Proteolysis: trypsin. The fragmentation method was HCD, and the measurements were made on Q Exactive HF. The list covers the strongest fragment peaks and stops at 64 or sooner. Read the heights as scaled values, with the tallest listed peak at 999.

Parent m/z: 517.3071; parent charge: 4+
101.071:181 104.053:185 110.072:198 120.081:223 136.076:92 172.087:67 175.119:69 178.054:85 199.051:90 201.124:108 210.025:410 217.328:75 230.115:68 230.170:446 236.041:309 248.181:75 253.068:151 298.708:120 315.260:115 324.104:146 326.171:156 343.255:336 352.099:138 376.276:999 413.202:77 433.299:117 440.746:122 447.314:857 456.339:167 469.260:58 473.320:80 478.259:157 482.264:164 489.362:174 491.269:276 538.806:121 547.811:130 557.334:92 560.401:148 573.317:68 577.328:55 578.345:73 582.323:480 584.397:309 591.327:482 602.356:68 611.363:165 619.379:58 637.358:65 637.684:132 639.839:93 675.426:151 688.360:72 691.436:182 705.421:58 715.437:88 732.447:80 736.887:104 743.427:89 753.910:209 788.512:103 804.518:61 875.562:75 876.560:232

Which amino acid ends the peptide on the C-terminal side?
The residue is lysine (K).

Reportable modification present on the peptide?
Yes, the peptide bears a TMT 6/10/11-plex tag on the N-terminus and a TMT 6/10/11-plex tag on K15.

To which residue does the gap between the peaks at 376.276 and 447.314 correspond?
The difference is 71.038, which corresponds to alanine (A), residue mass 71.037.

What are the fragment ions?
- 101.071: Q immonium
- 110.072: H immonium
- 201.124: int. IS
- 230.170: whole tag
- 326.171: int. PLD
- 376.276: y1
- 413.202: int. SPLD
- 440.746: b6^2+
- 447.314: y2
- 482.264: b7-H2O^2+
- 491.269: b7^2+
- 538.806: b8-H2O^2+
- 547.811: b8^2+
- 560.401: y3
- 582.323: b9-H2O^2+
- 591.327: b9^2+
- 675.426: y4
- 743.427: b5
- 753.910: b12^2+
- 788.512: y5

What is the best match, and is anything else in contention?
(+229.16)-SIQGQHTISPLDLAK(+229.16)
Conf.: very strong
Other contenders: none close

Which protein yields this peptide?
Poly(rC) binding protein 1 (Pcbp1, A0A8I6AH91), residues 223 to 237.

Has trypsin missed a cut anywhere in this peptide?
Zero.

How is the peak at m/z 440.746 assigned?
The annotation at m/z 440.746 is b6^2+, which stands for the first 6 residues (SIQGQH), charge 2+.